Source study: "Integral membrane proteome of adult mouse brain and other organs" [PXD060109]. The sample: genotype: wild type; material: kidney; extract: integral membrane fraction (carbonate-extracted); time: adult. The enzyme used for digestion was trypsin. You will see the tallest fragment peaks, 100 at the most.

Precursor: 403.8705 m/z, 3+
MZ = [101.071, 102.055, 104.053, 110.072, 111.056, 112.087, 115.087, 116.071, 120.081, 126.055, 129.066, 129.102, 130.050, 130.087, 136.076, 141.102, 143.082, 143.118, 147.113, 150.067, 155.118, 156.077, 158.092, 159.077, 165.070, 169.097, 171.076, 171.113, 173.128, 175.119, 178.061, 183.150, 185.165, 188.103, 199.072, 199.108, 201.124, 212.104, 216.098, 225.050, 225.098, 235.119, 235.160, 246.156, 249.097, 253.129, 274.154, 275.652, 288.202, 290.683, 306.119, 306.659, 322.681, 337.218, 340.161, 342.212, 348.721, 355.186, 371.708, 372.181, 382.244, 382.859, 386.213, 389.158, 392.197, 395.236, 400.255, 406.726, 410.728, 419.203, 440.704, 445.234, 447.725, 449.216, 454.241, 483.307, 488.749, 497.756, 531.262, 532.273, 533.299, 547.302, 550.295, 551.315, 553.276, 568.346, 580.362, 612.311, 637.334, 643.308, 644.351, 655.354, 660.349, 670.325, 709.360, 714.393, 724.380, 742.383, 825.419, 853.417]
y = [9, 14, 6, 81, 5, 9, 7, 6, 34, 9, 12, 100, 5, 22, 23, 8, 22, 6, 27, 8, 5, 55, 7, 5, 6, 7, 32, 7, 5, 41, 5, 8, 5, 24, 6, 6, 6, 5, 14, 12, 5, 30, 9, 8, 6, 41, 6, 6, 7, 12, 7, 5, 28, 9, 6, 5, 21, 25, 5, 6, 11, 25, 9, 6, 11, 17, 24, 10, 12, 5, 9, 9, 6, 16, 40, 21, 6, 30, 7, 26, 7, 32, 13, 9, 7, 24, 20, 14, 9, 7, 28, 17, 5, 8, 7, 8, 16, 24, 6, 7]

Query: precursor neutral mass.
(m/z − 1.00728) × 3 = 1208.590 Da.

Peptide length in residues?
The peptide is 11 residues long.

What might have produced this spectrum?
NTSSNRPLSPH (very high)

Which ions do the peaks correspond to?
immonium H = 110.072 | immonium R-NH3 = 112.087 | y1 = 156.077 | a2 = 188.103 | b2-NH3 = 199.072 | b2 = 216.098 | y2-H2O = 235.119 | y2 = 253.129 | y5++ = 275.652 | y3 = 340.161 | y7++ = 410.728 | y8-H2O++ = 445.234 | y8++ = 454.241 | y9-H2O++ = 488.749 | y9++ = 497.756 | y5 = 550.295 | b8-NH3 = 853.417

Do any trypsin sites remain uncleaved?
No site was missed.

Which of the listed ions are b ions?
b2.

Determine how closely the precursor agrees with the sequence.
Error in ppm: -0.1 (calculated m/z 403.8705).